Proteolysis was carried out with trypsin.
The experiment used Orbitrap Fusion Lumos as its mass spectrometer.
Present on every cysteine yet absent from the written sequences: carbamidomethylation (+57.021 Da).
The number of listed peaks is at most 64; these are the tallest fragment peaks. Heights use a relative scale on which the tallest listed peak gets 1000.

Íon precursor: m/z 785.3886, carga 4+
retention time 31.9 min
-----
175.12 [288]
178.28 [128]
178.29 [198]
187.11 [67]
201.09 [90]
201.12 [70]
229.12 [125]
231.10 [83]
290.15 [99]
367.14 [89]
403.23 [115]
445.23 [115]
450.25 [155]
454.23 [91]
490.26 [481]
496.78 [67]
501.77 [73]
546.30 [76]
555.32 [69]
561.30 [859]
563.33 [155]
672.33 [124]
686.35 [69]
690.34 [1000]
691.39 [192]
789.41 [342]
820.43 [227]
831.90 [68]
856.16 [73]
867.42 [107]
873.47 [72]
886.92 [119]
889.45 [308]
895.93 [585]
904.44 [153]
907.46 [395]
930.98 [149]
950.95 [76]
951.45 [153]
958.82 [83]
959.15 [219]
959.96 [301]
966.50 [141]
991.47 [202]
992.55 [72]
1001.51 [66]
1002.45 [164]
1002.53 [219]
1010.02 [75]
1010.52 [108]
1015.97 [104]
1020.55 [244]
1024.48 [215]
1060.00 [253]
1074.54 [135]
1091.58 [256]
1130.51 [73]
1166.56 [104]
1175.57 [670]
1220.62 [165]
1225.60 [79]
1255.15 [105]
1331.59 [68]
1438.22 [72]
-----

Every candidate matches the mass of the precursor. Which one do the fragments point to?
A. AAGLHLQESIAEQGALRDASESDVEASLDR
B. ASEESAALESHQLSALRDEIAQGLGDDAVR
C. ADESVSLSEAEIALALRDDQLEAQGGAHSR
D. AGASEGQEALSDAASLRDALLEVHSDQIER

A; AAGLHLQESIAEQGALRDASESDVEASLDR. Matches (b and y ions) = 31 for A, 2 for B, 2 for C and 3 for D.

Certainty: almost certain, 99%
Identified fragments:
- 690.34: y6
- 561.30: y5
- 1175.57: b23^2+
- 895.93: y17^2+
- 490.26: y4
- 907.46: b9
- 789.41: y7
- 889.45: b9-H2O
- 959.96: y18^2+
- 175.12: y1
- 1091.58: b11
- 1060.00: y20^2+
- 1020.55: b10
- 820.43: b8
- 1002.53: b10-H2O
- 1024.48: y19^2+
- 991.47: y9
- 691.39: b7
- 1220.62: b12
- 450.25: b5
- 563.33: b6
- 904.44: y8
- 951.45: y18-NH3^2+
- 930.98: b18^2+
- 966.50: b19^2+
- 1074.54: b21^2+
- 229.12: int. VE
- 672.33: y6-H2O
- 886.92: y17-H2O^2+
- 445.23: b9-H2O^2+
- 403.23: y3
- 1010.52: b20^2+ M+1
- 867.42: y16^2+
- 1166.56: b23-H2O^2+
- 1015.97: y19-NH3^2+
- 290.15: y2
- 454.23: b9^2+
- 201.09: int. AE
- 546.30: b11^2+
- 950.95: y18-H2O^2+
- 1010.02: b20^2+
- 501.77: b10-H2O^2+
- 992.55: a10
- 873.47: b17^2+
- 201.12: int. SI
- 831.90: y15^2+
- 1001.51: b20-NH3^2+